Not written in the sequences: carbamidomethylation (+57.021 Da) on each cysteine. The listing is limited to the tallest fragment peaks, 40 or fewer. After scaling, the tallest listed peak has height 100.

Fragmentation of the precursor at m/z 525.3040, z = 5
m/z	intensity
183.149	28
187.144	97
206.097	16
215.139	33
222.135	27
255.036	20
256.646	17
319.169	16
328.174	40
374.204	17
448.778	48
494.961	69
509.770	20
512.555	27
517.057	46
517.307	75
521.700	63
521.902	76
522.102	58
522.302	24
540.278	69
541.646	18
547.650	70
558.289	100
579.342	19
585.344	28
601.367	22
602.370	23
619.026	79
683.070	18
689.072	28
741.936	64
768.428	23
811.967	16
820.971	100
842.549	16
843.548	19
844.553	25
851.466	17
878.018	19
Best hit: KASSPSPLTIGTPESQRKPSIILSK (0.90)
Mods: none; Molecular formula: C115H200N32O37; Monoisotopic mass: 2621.4752 Da; Explained intensity: 68%; Cleavages seen: 7 of 24; Organism: Homo sapiens
Marked peaks: {"741.94": "y13(2+)", "494.96": "y13(3+)", "820.97": "y15(2+)", "547.65": "y15(3+)", "585.34": "y16(3+)", "619.03": "y17(3+)", "689.07": "y19(3+)", "374.20": "b4", "558.29": "b6", "328.17": "b7(2+)", "768.43": "b8", "811.97": "y15-H2O(2+)", "540.28": "b6-H2O", "319.17": "b7-H2O(2+)", "851.47": "b9-H2O", "521.70": "parent-H2O(5+)", "521.90": "parent-NH3(5+)", "187.14": "int. LT-CO", "215.14": "int. LT", "522.10": "parent-NH3(5+) 13C", "522.30": "parent-NH3(5+) 13C2"}

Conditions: Sample species: Homo sapiens. Recorded for this sample: run type: fraction series; strain: HEK293; material: isolated nuclei; treatment: cross-linked with Azide-A-DSBSO; dose: 4 mM; extract: DBCO-enriched cross-linked peptides. Protease: trypsin. Spectra were acquired by HCD fragmentation; the instrument was Orbitrap Exploris 480.